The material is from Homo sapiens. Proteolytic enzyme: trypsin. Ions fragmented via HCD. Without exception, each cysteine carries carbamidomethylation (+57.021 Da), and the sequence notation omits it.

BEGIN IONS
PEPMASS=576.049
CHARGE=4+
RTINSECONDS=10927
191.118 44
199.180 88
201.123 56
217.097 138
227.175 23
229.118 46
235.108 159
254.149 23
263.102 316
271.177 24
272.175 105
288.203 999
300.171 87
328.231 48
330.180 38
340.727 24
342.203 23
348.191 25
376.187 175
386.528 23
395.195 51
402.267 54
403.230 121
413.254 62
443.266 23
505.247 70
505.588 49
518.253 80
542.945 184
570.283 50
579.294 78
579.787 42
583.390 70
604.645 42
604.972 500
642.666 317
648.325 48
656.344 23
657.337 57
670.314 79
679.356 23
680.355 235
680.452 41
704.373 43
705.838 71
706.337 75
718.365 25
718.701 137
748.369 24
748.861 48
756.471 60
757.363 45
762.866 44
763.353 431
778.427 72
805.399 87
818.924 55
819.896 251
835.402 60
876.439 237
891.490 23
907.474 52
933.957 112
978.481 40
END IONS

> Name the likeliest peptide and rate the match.
  FDLLWLIQDRPDRDN[Deamidated]DLR - 0.99

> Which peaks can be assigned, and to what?
288.203 y2; 403.230 y3; 518.253 y4; 395.195 y6(2+); 386.528 y9(3+); 757.363 y12(2+); 505.247 y12(3+); 542.945 y13(3+); 604.972 y14(3+); 642.666 y15(3+); 680.355 y16(3+); 718.701 y17(3+); 263.102 b2; 376.187 b3; 271.177 y2-NH3; 570.283 y9-H2O(2+); 748.861 y12-NH3(2+); 805.399 y13-NH3(2+); 657.337 b5-H2O; 235.108 a2; 348.191 a3; 199.180 internal LL-CO; 201.123 internal DL-CO; 227.175 internal LL; 229.118 internal DL; 272.175 internal LW-CO; 300.171 internal LW; 342.203 internal DLL; 413.254 internal LLW

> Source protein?
DNA replication licensing factor MCM7 (MCM7, P33993), residues 515 to 532.

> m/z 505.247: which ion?
Ion: y12(3+). m/z: 505.247. Corresponds to the last 12 residues (IQDRPDRDNDLR), charge 3+.

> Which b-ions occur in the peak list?
b2 and b3.

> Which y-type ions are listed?
y2, y3, y4, y6, y9, y12, y13, y14, y15, y16 and y17.